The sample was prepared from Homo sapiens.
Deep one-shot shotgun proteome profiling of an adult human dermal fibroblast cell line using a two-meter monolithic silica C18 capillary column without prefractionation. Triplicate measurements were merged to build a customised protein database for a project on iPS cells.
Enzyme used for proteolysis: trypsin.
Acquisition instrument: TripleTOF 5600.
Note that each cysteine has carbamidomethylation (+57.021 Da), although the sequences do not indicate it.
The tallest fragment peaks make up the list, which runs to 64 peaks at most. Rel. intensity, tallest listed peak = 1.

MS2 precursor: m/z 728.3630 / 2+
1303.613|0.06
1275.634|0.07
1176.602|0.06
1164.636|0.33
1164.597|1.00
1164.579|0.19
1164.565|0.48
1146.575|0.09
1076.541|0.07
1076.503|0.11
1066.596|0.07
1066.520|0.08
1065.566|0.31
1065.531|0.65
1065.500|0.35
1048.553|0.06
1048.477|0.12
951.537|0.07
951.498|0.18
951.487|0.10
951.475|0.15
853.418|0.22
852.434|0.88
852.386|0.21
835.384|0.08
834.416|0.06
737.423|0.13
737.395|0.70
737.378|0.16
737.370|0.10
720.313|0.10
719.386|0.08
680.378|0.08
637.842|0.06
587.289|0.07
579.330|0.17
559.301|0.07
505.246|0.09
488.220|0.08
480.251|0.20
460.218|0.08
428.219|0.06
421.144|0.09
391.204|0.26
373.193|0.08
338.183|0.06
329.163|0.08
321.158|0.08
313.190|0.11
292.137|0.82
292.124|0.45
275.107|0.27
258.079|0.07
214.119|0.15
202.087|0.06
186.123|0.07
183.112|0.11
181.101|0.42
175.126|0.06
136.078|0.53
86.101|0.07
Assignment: YQVNVDGTVAAYR (firm)
Modified residues: none
Theoretical neutral mass: 1454.7154 Da
Precursor error: -2.7 ppm
Matched intensity: 53%
Backbone bonds with an ion: 9 of 12
Protein: Protein O-glucosyltransferase 3 (POGLUT3, Q7Z4H8)
Protein positions: 369-381
Species: Homo sapiens
Observed mass: 1454.711 Da
Order taken from the database: Y1-Q2, Y12-R13
Fragment matches:
y2	338.183
y4	480.251
y5	579.330
y6	680.378
y7	737.395
y8	852.434
y9	951.487
y10	1065.531
y11	1164.597
b2	292.124
b3	391.204
b4	505.246
y2-NH3	321.158
y7-H2O	719.386
y8-H2O	834.416
y8-NH3	835.384
y11-H2O	1146.575
y12-NH3	1275.634
b2-NH3	275.107
b3-H2O	373.193
b4-NH3	488.220
b5-NH3	587.289
internal VN-CO	186.123
internal VN	214.119
internal VNV	313.190
imm Y	136.078